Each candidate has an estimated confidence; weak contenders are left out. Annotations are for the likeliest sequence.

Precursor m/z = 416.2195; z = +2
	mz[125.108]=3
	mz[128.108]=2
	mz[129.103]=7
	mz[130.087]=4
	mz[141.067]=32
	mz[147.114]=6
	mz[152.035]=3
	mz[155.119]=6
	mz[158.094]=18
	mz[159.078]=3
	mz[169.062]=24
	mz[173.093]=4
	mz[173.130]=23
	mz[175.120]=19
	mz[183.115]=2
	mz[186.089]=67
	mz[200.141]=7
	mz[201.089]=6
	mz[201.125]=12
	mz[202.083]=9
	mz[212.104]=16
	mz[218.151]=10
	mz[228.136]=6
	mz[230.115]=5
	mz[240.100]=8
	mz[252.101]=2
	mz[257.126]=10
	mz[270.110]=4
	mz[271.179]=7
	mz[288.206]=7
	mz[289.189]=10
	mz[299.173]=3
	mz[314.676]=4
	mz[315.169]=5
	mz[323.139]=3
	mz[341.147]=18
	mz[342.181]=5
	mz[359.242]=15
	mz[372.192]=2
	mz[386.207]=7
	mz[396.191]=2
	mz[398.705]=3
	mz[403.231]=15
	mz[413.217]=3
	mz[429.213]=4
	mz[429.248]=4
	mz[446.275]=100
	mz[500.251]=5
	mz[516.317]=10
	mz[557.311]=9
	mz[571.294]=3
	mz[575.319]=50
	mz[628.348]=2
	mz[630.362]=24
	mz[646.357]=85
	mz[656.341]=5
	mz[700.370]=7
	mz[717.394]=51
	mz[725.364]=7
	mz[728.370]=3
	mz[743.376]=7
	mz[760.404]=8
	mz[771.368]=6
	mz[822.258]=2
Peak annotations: 175.12 y1 | 288.21 y2 | 359.24 y3 | 446.28 y4 | 575.32 y5 | 646.36 y6 | 760.40 y7 | 186.09 b2 | 257.13 b3 | 271.18 y2-NH3 | 429.25 y4-NH3 | 557.31 y5-H2O | 628.35 y6-H2O | 314.68 y6-H2O++ | 315.17 y6-NH3++ | 743.38 y7-NH3 | 372.19 y7-NH3++ | 169.06 b2-NH3 | 240.10 b3-NH3 | 158.09 a2 | 141.07 internal-SA-H2O | 159.08 internal-SA | 173.09 internal-AE-CO | 201.09 internal-AE
Putative IDs: {"ANAESALR": 0.99}
Modifications: none
Mass error: -0.2 ppm
Intensity explained: 61%
Backbone bonds with an ion: 7 of 7
From protein: EIF-2-alpha kinase activator GCN1 (LOC113504678, A0A7E5WRW0)
Species: Trichoplusia ni

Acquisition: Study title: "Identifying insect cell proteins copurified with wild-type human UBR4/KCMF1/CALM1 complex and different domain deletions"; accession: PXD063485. This sample is of Trichoplusia ni origin. Sample conditions: strain: High Five cells; material: purified recombinant human UBR4/KCMF1/CALM1 complex with copurified insect proteins; extract: HisTrap affinity and size-exclusion purification. enzyme=trypsin. Spectra from Orbitrap Exploris 480, fragmentation method HCD.